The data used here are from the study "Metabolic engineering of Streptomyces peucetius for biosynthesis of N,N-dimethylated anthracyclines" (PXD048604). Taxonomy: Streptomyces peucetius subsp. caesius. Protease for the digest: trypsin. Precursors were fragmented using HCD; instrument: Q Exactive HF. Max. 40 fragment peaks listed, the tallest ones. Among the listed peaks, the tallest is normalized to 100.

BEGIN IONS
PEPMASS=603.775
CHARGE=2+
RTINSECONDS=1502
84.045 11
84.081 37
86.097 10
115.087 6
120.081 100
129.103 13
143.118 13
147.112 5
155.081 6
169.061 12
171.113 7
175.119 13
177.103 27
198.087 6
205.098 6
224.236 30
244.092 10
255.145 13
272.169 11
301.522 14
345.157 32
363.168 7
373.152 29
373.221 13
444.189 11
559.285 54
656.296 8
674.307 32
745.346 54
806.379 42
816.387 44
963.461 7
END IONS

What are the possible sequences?
EGGFAADGETPR
P(correct): 99%

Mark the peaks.
- imm. E-H2O, 84.045
- imm. F, 120.081
- b2-H2O, 169.061
- y1, 175.119
- int(GF-CO), 177.103
- int(GF), 205.098
- b3, 244.092
- y2-NH3, 255.145
- y2, 272.169
- b4-H2O, 373.152
- y3, 373.221
- b5-H2O, 444.189
- y5, 559.285
- y6-H2O, 656.296
- y6, 674.307
- y7, 745.346
- y8, 816.387
- y9, 963.461

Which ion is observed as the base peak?
Assignment for m/z 120.081: imm. F, i.e. the immonium ion of phenylalanine.